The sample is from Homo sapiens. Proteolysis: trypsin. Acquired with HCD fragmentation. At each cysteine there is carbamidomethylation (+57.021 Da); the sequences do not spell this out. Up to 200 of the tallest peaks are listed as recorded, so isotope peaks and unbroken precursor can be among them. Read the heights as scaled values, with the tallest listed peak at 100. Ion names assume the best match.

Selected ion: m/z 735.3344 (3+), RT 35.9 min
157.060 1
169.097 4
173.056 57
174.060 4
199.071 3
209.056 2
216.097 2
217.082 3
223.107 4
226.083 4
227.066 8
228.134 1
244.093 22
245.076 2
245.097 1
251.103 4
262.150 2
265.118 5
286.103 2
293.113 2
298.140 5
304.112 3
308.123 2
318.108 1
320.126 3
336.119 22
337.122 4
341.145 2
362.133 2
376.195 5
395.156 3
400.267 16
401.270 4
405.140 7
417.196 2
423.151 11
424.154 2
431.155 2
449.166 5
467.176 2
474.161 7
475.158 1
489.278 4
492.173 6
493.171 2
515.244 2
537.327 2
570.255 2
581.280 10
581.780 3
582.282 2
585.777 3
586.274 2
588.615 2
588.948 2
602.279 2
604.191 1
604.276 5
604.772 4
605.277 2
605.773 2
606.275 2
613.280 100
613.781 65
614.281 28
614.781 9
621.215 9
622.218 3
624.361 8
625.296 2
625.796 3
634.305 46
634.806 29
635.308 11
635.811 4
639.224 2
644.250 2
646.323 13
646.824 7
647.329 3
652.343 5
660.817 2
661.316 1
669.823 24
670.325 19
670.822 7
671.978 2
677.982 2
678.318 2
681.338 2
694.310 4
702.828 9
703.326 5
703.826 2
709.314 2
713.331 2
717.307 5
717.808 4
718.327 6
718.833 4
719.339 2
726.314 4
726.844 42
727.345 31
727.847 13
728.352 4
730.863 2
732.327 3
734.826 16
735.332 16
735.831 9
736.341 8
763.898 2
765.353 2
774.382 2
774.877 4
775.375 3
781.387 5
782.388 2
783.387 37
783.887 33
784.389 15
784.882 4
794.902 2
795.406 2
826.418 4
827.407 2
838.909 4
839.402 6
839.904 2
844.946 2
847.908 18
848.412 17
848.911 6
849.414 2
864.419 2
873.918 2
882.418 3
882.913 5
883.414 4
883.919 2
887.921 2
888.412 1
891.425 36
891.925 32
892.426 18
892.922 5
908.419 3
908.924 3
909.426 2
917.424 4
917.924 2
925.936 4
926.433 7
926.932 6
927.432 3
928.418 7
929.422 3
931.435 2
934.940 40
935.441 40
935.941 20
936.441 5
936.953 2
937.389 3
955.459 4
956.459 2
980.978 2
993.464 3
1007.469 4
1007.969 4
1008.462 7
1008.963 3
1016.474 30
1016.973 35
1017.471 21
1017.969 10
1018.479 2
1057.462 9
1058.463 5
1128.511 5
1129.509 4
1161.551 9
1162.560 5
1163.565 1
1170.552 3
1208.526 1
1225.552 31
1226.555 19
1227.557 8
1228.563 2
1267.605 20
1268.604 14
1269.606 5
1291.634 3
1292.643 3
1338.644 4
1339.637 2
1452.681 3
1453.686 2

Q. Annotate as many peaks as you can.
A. y3 +PRK = 400.267, y4 +H = 537.327, y5 +S = 624.361, y7 +SD = 826.418, y8 +E = 955.459, y10 +SQ = 1170.552, y10^2 = 585.777, y11 +P = 1267.605, y11^2 = 634.305, y12 +A = 1338.644, y12^2 = 669.823, y13 +N = 1452.681, y13^2 = 726.844, y14^2 +L = 783.387, y15^2 +E = 847.908, y16^2 +S = 891.425, y17^2 +S = 934.940, y18^2 +Y = 1016.474, y18^3 = 677.982, b1 +(+43.01)-E = 173.056, b2 +Y = 336.119, b3 +S = 423.151, b5 +SE = 639.224, b8 +LNA = 937.389, y11-H2O^2 = 625.296, y11-NH3^2 = 625.796, y12-H2O^2 = 660.817, y13-NH3^2 = 718.327, y14-H2O^2 = 774.382, y14-NH3^2 = 774.877, y15-H2O^2 = 838.909, y15-NH3^2 = 839.402, y16-H2O^2 = 882.418, y16-NH3^2 = 882.913, y17-H2O^2 = 925.936, y17-NH3^2 = 926.433, y18-H2O^2 = 1007.469, b2-H2O = 318.108, b3-H2O = 405.140, b4-H2O = 492.173, b5-H2O = 621.215, a2 = 308.123, a3 = 395.156, prec^3 = 735.332, internal AP = 169.097, internal SE-H2O = 199.071, internal SQ = 216.097, internal SE = 217.082, internal YS-CO = 223.107, internal LN = 228.134, internal YS = 251.103, internal SSE-H2O = 286.103, internal SSE = 304.112, internal SSEL = 417.196, internal YSSE = 467.176, internal PSQESD = 644.250, b1 iso1 = 174.060, b2 iso1 = 337.122, y3 iso1 = 401.270, b3 iso1 = 424.154, b4-H2O iso1 = 493.171, y10^2 iso1 = 586.274, b5-H2O iso1 = 622.218, y11^2 iso1 = 634.806, y11^2 iso2 = 635.308, y11^2 iso3 = 635.811, y12-H2O^2 iso1 = 661.316, y12^2 iso1 = 670.325, y12^2 iso2 = 670.822, y18^3 iso1 = 678.318, y13-NH3^2 iso1 = 718.833, y13-NH3^2 iso2 = 719.339, y13^2 iso1 = 727.345, y13^2 iso2 = 727.847, y13^2 iso3 = 728.352, y14-NH3^2 iso1 = 775.375, y14^2 iso1 = 783.887, y14^2 iso2 = 784.389, y15-NH3^2 iso1 = 839.904, y15^2 iso1 = 848.412, y15^2 iso2 = 848.911, y15^2 iso3 = 849.414, y16-NH3^2 iso1 = 883.414, y16-NH3^2 iso2 = 883.919, y16^2 iso1 = 891.925, y16^2 iso2 = 892.426, y16^2 iso3 = 892.922, y17-NH3^2 iso1 = 926.932, y17-NH3^2 iso2 = 927.432, y17^2 iso1 = 935.441, y17^2 iso2 = 935.941, y17^2 iso3 = 936.441, y8 iso1 = 956.459, y18-H2O^2 iso1 = 1007.969, y18-H2O^2 iso2 = 1008.462, y18-H2O^2 iso3 = 1008.963, y18^2 iso1 = 1016.973, y18^2 iso2 = 1017.471, y18^2 iso3 = 1017.969, y11 iso1 = 1268.604, y11 iso2 = 1269.606, y12 iso1 = 1339.637, y13 iso1 = 1453.686

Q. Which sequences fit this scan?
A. (+43.01)-EYSSELNAPSQESDSHPRK (99%)